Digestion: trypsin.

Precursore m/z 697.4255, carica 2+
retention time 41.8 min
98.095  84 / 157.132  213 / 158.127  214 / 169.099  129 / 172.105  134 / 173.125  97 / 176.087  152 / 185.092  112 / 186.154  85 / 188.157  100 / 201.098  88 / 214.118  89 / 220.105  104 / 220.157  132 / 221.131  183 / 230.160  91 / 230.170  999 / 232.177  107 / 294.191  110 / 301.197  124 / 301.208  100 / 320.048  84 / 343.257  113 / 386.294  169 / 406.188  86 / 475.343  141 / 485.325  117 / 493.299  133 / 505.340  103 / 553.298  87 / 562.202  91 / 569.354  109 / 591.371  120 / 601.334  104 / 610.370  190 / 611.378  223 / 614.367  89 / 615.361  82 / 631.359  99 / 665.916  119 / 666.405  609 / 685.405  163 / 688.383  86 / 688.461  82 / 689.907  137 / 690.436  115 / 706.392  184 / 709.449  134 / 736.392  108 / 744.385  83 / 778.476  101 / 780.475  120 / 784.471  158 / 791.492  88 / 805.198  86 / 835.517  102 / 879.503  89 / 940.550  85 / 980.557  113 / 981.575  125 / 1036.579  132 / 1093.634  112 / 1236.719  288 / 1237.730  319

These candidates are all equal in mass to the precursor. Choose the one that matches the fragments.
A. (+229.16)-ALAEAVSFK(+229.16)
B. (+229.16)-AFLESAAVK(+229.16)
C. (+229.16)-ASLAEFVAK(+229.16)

(+229.16)-ALAEAVSFK(+229.16), candidate A.

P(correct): 99%
Matched peaks: 230.17 intact tag | 301.21 b1 | 386.29 a2 | 485.33 b3 | 610.37 y3 | 614.37 b4 | 685.41 b5 | 709.45 y4 | 780.48 y5 | 784.47 b6 | 980.56 y7 | 1093.63 y8